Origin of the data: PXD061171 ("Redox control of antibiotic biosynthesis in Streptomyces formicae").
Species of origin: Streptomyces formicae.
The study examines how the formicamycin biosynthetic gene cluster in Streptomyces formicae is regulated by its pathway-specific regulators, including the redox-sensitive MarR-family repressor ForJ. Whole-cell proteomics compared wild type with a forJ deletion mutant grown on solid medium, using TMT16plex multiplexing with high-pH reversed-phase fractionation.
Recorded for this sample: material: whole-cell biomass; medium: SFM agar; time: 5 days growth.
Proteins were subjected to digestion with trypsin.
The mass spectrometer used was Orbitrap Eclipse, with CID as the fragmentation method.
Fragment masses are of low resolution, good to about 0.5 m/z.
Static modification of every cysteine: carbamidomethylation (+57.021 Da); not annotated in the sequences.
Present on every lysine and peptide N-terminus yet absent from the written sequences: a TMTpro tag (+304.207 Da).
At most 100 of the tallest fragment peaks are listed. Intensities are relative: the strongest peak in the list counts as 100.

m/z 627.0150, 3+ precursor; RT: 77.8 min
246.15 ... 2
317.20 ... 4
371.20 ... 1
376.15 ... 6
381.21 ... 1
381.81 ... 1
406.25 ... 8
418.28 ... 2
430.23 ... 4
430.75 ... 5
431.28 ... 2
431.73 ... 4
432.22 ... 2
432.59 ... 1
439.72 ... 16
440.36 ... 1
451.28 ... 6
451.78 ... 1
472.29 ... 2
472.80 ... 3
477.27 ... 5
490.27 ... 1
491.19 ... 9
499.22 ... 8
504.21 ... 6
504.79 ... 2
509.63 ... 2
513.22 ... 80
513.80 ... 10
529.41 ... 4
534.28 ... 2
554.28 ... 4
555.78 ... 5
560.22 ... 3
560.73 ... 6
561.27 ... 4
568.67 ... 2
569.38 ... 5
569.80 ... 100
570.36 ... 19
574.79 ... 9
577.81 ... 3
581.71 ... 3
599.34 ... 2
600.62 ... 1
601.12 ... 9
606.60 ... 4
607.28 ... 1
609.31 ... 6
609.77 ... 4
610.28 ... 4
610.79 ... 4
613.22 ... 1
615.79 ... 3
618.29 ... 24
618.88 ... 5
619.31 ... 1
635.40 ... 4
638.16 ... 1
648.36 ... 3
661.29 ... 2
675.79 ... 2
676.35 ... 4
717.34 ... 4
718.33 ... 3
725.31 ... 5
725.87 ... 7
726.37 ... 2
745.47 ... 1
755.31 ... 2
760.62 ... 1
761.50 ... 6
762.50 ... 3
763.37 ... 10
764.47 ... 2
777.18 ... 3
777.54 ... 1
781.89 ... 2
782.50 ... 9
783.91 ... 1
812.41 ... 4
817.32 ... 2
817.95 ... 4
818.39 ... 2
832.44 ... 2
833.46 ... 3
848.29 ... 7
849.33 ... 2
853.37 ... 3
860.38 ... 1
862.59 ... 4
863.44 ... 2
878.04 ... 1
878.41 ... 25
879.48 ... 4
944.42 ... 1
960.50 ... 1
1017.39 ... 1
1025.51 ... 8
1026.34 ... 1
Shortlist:
#1 LTEITGQDGMVLAAR | 90%
Modified residues: only the fixed ones
Calculated mass: 1878.0205 Da
Precursor error: +1.4 ppm
Bond coverage: 8 of 14
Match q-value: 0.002
Source protein: Ferredoxin reductase (KY5_2526c, A0A291Q7Y9)
Position in protein: 216-230
Neutral mass: 1878.023 Da
Residues the ladder does not order: L1-E3, G6-Q7, G9-M10, A13-R15
Assigned peaks: 317.20 -> y3, 430.23 -> y4, 491.19 -> a2, 529.41 -> y5, 648.36 -> b3, 717.34 -> y7, 761.50 -> b4, 762.50 -> b4 13C, 832.44 -> y8, 862.59 -> b5, 863.44 -> b5 13C